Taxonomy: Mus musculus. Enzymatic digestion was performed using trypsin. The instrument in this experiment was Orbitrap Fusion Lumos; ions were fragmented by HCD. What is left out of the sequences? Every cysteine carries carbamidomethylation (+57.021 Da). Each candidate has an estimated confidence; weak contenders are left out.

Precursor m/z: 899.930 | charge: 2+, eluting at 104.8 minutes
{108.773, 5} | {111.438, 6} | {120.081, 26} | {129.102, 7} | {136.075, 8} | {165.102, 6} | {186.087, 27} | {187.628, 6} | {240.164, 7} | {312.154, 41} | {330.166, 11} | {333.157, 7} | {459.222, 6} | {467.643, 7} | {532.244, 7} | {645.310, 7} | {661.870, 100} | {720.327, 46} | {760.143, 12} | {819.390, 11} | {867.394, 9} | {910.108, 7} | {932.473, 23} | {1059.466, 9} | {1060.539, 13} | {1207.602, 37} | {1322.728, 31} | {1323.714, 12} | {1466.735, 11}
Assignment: GQFCVFQLVSTENNR
Conf.: high
Lower-ranked matches: n/a
Chemical formula: C77H119N23O25S | Monoisotopic mass: 1797.8468 Da | Intensity explained: 41% | Bond coverage: 8 of 14 | Protein: Nuclear pore complex protein Nup160 (Nup160, Q9Z0W3) | Location: 332-346
Peak labels: 120.081 [imm. F], 186.087 [b2], 333.157 [b3], 532.244 [y4], 720.327 [y6], 819.390 [y7], 867.394 [b7], 932.473 [y8], 1060.539 [y9], 1207.602 [y10]